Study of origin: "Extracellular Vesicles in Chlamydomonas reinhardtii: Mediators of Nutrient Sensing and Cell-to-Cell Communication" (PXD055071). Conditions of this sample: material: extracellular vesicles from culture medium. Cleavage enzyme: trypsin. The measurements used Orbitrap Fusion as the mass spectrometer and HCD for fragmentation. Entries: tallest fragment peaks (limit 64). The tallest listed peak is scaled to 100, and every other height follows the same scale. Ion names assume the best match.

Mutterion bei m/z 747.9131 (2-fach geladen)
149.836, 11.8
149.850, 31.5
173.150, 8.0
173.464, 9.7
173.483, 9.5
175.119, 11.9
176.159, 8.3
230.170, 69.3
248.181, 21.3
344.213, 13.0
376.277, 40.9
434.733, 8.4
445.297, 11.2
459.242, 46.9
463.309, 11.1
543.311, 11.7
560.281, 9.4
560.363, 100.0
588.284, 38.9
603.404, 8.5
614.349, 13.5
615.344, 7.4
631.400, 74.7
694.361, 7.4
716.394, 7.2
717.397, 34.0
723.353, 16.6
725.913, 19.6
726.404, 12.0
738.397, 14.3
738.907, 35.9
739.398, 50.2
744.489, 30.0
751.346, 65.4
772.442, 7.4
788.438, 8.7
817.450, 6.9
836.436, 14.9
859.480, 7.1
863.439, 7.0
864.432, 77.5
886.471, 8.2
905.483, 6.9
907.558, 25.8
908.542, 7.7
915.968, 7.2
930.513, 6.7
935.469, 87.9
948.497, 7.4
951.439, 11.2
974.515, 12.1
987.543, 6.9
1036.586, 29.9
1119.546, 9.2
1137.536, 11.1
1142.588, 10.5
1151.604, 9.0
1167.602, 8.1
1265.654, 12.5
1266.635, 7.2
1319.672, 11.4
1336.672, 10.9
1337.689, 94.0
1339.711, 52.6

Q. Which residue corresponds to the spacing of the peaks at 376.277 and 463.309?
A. The interval measures 87.032 and matches serine (S), residue mass 87.032.

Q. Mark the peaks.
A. 230.170 -> whole tag | 344.213 -> b1 | 376.277 -> y1 | 445.297 -> y2-H2O | 459.242 -> b2 | 463.309 -> y2 | 560.281 -> a3 | 560.363 -> y3 | 588.284 -> b3 | 631.400 -> y4 | 723.353 -> a4 | 738.907 -> prec-H2O^2+ | 739.398 -> prec-NH3^2+ | 744.489 -> y5 | 751.346 -> b4 | 836.436 -> a5 | 864.432 -> b5 | 907.558 -> y6 | 935.469 -> b6 | 1036.586 -> y7 | 1119.546 -> b8 | 1151.604 -> y8

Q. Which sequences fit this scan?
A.
* (+229.16)-NDEYIAPSK(+229.16), probability 0.99

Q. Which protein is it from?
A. Acyl-coenzyme A oxidase (CHLRE_05g232002v5, A0A2K3DRX6), residues 622 to 630.

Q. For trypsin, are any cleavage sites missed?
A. No missed sites.

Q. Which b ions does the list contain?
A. b1, b2, b3, b4, b5, b6 and b8.

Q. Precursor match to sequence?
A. The m/z should be 747.9139 in theory, so the error is -1.0 ppm.